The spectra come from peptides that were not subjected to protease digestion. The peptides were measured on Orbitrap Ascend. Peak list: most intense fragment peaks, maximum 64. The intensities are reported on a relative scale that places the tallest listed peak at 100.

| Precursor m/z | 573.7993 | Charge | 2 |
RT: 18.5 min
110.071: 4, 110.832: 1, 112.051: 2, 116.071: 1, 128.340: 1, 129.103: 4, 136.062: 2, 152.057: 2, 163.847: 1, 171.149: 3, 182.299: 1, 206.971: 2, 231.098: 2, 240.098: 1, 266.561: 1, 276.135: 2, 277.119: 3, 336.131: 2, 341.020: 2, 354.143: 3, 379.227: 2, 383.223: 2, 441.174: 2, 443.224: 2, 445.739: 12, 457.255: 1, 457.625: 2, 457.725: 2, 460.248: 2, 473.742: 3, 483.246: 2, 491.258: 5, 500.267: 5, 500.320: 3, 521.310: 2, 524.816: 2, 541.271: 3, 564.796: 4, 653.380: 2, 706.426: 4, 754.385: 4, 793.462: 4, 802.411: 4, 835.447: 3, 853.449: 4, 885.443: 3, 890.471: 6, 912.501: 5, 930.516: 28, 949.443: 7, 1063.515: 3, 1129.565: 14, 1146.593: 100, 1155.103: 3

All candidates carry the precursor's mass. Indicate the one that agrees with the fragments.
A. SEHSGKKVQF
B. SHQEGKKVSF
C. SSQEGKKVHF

A; SEHSGKKVQF.

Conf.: almost certain, 99%
Fragment annotation:
imm H 110.071
y2-H2O 276.135
y2-NH3 277.119
b3-H2O 336.131
b3 354.143
b4 441.174
y8-NH3++ 457.255
b9++ 491.258
y4 521.310
precursor-H2O++ 564.796
y6 706.426
b7 754.385
y7 793.462
b8-H2O 835.447
b8 853.449
y8-H2O 912.501
y8 930.516
precursor 1146.593